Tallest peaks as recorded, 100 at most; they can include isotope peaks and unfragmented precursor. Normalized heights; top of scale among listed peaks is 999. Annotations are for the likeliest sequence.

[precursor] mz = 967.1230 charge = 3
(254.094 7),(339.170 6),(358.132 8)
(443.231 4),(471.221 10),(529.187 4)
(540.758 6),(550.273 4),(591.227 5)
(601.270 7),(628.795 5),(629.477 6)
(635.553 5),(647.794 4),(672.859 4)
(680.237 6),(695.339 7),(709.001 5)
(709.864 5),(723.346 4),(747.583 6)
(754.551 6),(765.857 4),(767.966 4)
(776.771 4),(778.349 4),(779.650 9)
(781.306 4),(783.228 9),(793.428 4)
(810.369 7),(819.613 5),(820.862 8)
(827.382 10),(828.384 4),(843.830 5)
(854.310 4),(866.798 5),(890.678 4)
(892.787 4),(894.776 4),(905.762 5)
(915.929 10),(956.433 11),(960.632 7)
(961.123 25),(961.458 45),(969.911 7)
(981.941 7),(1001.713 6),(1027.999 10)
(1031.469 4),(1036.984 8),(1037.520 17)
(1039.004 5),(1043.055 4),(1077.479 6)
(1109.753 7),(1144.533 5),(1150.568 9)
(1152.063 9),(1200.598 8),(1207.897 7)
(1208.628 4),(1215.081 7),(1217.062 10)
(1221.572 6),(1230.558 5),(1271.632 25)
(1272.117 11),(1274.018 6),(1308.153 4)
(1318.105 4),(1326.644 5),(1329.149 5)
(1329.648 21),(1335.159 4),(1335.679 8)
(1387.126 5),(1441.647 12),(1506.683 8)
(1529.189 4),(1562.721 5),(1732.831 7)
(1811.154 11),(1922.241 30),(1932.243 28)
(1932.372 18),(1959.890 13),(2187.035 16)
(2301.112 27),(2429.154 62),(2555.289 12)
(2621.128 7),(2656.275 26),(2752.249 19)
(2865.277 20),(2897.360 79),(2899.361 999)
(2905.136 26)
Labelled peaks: 647.794: y_13++ | 765.857: y_15++ | 915.929: y_18++ | 1959.890: y_19 | 1036.984: y_20++ | 1150.568: y_22++ | 2429.154: y_23 | 1215.081: y_23++ | 1271.632: y_24++ | 2656.275: y_25 | 358.132: b_3 | 471.221: b_4 | 827.382: b_7 | 1027.999: y_20-H2O++ | 810.369: b_7-NH3 | 961.123: precursor-H2O+++ | 2899.361: precursor | 828.384: b_7 isotope | 961.458: precursor-H2O+++ isotope
Match: DQNLENLIEVNSHVSENKN[+0.9840]GSSNTGAK 35%; else DQNLENLIEVN[+0.9840]SHVSENKNGSSNTGAK 5%; else DQNLENLIEVNSHVSEN[+0.9840]KNGSSNTGAK 5%; else DQNLENLIEVNSHVSENKNGSSN[+0.9840]TGAK 5%

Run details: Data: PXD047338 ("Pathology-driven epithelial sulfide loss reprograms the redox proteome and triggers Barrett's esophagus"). The sample under study is from Homo sapiens. Experimental condition: material: esophageal biopsy. The proteins were cleaved with trypsin. The peptides were measured on timsTOF Pro 2.